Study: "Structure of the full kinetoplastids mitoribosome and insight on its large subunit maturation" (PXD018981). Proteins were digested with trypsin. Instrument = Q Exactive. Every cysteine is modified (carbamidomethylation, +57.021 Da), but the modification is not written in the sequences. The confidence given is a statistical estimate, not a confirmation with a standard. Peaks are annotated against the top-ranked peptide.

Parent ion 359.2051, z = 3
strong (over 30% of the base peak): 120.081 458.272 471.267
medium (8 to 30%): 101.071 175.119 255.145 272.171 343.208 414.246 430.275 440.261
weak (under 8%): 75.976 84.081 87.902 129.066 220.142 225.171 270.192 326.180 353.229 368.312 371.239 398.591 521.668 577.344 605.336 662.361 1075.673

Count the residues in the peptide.
Its length is 10 residues.

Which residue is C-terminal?
R, arginine.

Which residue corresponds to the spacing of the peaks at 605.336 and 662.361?
The distance between the peaks is 57.025, which fits the residue mass of glycine (G), 57.021.

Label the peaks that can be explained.
y1 +R at 175.119, y2 +P at 272.171, y3 +A at 343.208, y4 +A at 414.246, y5 +G at 471.267, b2 +RL at 270.192, b3 +T at 371.239, b4 +S at 458.272, b5 +F at 605.336, b6 +G at 662.361, y2-17 at 255.145, y3-17 at 326.180, b3-18 at 353.229, b4-18 at 440.261, a4 at 430.275, a5 at 577.344, int GA-28 at 101.071, int GA at 129.066, imm F at 120.081

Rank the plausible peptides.
RLTSFGAAPR, 99%